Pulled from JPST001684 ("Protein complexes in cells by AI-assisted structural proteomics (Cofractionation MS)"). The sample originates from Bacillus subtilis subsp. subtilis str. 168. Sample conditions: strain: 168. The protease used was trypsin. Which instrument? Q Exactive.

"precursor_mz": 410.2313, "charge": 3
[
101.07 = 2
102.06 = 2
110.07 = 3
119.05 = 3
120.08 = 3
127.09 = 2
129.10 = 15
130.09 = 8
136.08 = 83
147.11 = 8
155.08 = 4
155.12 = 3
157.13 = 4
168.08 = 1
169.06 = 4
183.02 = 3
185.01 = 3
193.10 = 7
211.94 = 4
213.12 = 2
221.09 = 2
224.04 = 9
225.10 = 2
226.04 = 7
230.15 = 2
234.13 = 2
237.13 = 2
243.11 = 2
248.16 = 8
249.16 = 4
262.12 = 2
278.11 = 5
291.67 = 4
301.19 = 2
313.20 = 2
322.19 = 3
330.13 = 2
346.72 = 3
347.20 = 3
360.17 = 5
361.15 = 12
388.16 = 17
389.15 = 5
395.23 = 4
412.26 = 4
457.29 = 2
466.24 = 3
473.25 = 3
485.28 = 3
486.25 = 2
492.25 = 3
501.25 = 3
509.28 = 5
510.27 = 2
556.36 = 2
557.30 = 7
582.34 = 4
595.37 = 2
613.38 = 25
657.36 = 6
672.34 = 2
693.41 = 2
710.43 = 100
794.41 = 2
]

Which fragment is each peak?
101.07 is a1, 127.09 is internal-PG-CO, 129.10 is y1-H2O, 130.09 is y1-NH3, 136.08 is imm(Y), 147.11 is y1, 155.08 is internal-PG, 168.08 is b2-H2O, 169.06 is b2-NH3, 193.10 is internal-GY-CO, 221.09 is internal-GY, 225.10 is b3-H2O, 243.11 is b3, 278.11 is internal-GGY, 301.19 is y3, 313.20 is internal-GVR, 347.20 is y7-NH3²⁺, 388.16 is b4-H2O, 412.26 is y8²⁺, 457.29 is y4, 485.28 is y9-NH3²⁺, 501.25 is b5-H2O, 556.36 is y5, 613.38 is y6, 693.41 is y7-NH3, 710.43 is y7

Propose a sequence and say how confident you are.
{"QGGYIPGVRPGK": 0.99}

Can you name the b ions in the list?
b3.

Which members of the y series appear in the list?
y1, y3, y4, y5, y6, y7 and y8.

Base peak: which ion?
The ion y7 gives the peak at m/z 710.43; it corresponds to the last 7 residues (PGVRPGK), charge 1+.